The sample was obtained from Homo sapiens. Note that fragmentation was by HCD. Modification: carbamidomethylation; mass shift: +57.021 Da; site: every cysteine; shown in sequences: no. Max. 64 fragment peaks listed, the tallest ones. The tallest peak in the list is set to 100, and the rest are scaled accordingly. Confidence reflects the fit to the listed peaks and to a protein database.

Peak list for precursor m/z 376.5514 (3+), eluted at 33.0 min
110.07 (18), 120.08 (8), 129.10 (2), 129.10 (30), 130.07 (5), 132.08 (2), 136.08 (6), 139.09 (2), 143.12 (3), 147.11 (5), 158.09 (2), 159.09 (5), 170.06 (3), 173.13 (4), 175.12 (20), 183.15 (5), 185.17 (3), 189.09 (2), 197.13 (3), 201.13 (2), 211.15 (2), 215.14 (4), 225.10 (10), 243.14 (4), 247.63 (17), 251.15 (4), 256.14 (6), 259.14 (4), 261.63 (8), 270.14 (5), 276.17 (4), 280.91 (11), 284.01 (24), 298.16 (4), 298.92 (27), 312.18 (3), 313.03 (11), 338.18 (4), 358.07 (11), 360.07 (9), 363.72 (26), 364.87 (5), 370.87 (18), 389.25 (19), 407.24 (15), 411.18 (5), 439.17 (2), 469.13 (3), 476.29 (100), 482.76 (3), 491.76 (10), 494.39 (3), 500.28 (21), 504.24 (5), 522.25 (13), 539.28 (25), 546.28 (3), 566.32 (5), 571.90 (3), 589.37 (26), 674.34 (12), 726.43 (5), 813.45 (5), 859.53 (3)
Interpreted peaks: 175.12 y1 +R, 276.17 y2 +T, 389.25 y3 +L, 476.29 y4 +S, 589.37 y5 +L, 726.43 y6 +H, 363.72 y6++, 407.24 y7++ +S, 500.28 y8++ +W, 158.09 b2++ +KW, 539.28 b4 +SH, 270.14 b4++, 259.14 y2-NH3, 491.76 y8-NH3++, 298.16 b2-NH3, 522.25 b4-NH3, 261.63 b4-NH3++, 370.87 precursor-NH3+++, 173.13 int. LS-CO, 197.13 int. LT-H2O, 201.13 int. LS, 215.14 int. LT, 225.10 int. SH, 251.15 int. HL, 338.18 int. SHL, 411.18 int. WSH, 110.07 H immonium, 159.09 W immonium
Proposed peptide: KWSHLSLTR (99%)
Molecular formula: C51H82N16O13
Explained intensity: 60%
Backbone bonds with an ion: 8 of 8
Protein match: PiggyBac transposable element-derived protein 1 (PGBD1, Q96JS3)
Taxon: Homo sapiens
Observed mass: 1126.632 Da